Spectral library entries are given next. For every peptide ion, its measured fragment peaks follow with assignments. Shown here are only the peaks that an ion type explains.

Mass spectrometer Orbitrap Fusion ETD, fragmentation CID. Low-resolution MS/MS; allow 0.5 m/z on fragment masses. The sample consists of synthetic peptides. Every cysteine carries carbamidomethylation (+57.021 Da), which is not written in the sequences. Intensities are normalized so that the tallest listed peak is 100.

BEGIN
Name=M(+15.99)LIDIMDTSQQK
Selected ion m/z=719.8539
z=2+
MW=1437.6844
m/e;Rel. Int.;assignment
233.25;7.9;a2
261.11;20.2;b2
374.24;39.4;b3
385.22;7.5;y3-H2O
403.33;6.1;y3
489.28;23.4;b4
490.25;21.5;y4
574.36;10.1;a5
591.33;20.9;y5
592.36;7.1;y5 M+1
602.35;47.9;b5
603.30;10.5;b5 M+1
646.50;6.4;y11++
706.38;34.6;y6
707.45;11.9;y6 M+1
710.66;90.3;p-H2O++
733.36;9.3;b6
819.43;6.8;y7-H2O
837.38;76.6;y7
838.37;16.1;y7 M+1
848.43;12.0;b7
949.30;11.8;b8
950.49;27.9;y8
951.56;6.9;y8 M+1
1065.50;100.0;y9
1066.47;23.4;y9 M+1
1164.54;7.2;b10
1178.57;36.0;y10
1179.58;11.2;y10 M+1
1291.68;6.2;y11
1292.60;7.8;b11
END
Assignment confidence: 99%

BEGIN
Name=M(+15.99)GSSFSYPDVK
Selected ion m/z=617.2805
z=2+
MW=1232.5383
m/e;Rel. Int.;assignment
205.06;8.7;b2
246.20;24.7;y2
274.15;4.1;b3-H2O
292.13;5.6;b3
361.18;9.3;y3
379.14;6.2;b4
458.26;96.1;y4
459.23;13.4;y4 M+1
508.16;11.2;b5-H2O
509.00;4.5;b5-H2O M+1
526.16;9.6;b5
595.29;10.9;b6-H2O
608.20;100.0;p-H2O++
708.36;39.3;y6
709.38;9.3;y6 M+1
758.24;24.0;b7-H2O
759.36;5.7;b7-H2O M+1
776.27;21.4;b7
777.32;5.4;b7 M+1
855.45;38.3;y7
856.43;7.8;y7 M+1
942.45;31.5;y8
943.45;5.5;y8 M+1
970.38;6.0;b9-H2O
988.38;27.3;b9
989.36;10.3;b9 M+1
1011.55;6.4;y9-H2O
1029.57;5.2;y9
1087.42;9.8;b10
1088.42;3.7;b10 M+1
END
Assignment confidence: 99%

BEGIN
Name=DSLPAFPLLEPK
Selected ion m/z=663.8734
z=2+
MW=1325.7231
m/e;Rel. Int.;assignment
244.15;2.5;y2
298.13;10.2;b3-H2O
316.16;3.5;b3
355.18;1.8;y3-H2O
373.23;2.2;y3
484.27;2.2;b5
506.44;100.0;y9++
562.99;10.5;y10++
613.37;2.1;b6-H2O
631.35;6.5;b6
632.48;1.2;b6 M+1
696.43;12.1;y6
697.41;2.0;y6 M+1
843.51;6.1;y7
844.60;1.5;y7 M+1
914.57;2.5;y8
954.53;3.2;b9
1011.60;43.4;y9
1012.60;9.8;y9 M+1
1065.49;1.0;b10-H2O
1083.59;5.7;b10
1084.58;1.5;b10 M+1
END
Assignment confidence: 99%

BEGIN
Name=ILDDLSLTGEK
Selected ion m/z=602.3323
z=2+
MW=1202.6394
m/e;Rel. Int.;assignment
199.21;13.2;a2
227.17;16.4;b2
333.16;5.0;y3
342.20;8.3;b3
434.33;7.9;y4
435.35;1.0;y4 M+1
457.24;8.7;b4
458.27;1.1;b4 M+1
489.26;2.1;y9++
542.39;3.9;a5
547.30;6.5;y5
570.32;10.3;b5
571.25;2.6;b5 M+1
593.52;26.4;p-H2O++
634.36;25.5;y6
635.34;4.0;y6 M+1
639.35;2.3;b6-H2O
657.34;2.8;b6
658.43;1.0;b6 M+1
747.42;8.5;y7
748.28;2.6;y7 M+1
770.44;3.1;b7
853.52;2.0;b8-H2O
862.49;14.6;y8
863.48;2.9;y8 M+1
871.49;2.3;b8
959.45;2.3;y9-H2O
977.51;100.0;y9
978.50;23.1;y9 M+1
1057.56;3.9;b10
1058.57;1.3;b10 M+1
1090.61;8.0;y10
1091.64;2.4;y10 M+1
END
Assignment confidence: 99%